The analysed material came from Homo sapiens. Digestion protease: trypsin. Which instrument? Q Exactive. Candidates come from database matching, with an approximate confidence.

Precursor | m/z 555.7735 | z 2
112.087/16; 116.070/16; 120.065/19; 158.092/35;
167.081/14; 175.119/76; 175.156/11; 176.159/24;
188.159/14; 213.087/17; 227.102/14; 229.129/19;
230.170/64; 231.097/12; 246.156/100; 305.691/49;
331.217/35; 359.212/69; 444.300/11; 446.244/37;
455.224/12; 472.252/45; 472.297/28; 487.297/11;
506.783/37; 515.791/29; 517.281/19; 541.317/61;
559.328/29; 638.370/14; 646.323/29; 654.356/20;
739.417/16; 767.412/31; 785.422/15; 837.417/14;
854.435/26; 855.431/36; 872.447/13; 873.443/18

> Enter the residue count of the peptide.
Residues: 7.

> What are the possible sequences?
(tmt)-ELS(ph)PEAR 99%

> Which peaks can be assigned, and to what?
  246.156 y2
  175.119 y1
  359.212 b1
  230.170 tag ion
  541.317 b3-98
  472.252 y4
  506.783 precursor-98^2
  331.217 a1
  158.092 y1-17
  767.412 b5-98
  472.297 b2
  654.356 y6-98
  229.129 y2-17
  112.087 imm R-17
  638.370 b4-98
  227.102 int(PE)
  455.224 y4-17
  444.300 a2

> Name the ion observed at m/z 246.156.
m/z 246.156: y2, the last 2 residues (AR), charge 1+.

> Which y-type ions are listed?
y1, y2 and y4.

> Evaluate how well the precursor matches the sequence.
Calculation gives m/z 555.7733, hence an error of +0.3 ppm.

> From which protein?
Coiled-coil domain-containing protein 167 (CCDC167, Q9P0B6), residues 40 to 46.